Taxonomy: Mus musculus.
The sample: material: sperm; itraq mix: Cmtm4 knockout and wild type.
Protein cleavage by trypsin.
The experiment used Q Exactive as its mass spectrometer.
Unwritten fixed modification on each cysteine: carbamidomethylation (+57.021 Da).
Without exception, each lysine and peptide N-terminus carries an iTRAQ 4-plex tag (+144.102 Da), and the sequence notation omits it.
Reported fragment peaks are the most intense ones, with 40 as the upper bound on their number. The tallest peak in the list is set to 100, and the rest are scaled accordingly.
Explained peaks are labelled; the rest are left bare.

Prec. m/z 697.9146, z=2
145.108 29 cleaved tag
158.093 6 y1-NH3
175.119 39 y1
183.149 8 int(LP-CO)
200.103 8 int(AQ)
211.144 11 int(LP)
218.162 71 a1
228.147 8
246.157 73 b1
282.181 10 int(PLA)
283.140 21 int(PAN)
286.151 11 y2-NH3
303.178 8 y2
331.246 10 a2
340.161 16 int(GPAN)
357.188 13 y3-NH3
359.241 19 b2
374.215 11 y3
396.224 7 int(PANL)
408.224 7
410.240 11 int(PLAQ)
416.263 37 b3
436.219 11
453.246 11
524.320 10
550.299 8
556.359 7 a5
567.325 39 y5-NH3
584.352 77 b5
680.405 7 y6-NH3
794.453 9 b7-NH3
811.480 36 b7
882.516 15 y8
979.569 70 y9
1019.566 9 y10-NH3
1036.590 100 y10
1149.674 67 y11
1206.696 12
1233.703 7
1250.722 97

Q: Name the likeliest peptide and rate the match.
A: TLGPANLPLAQR [0.99]

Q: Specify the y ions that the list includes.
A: y1, y2, y3, y8, y9, y10 and y11.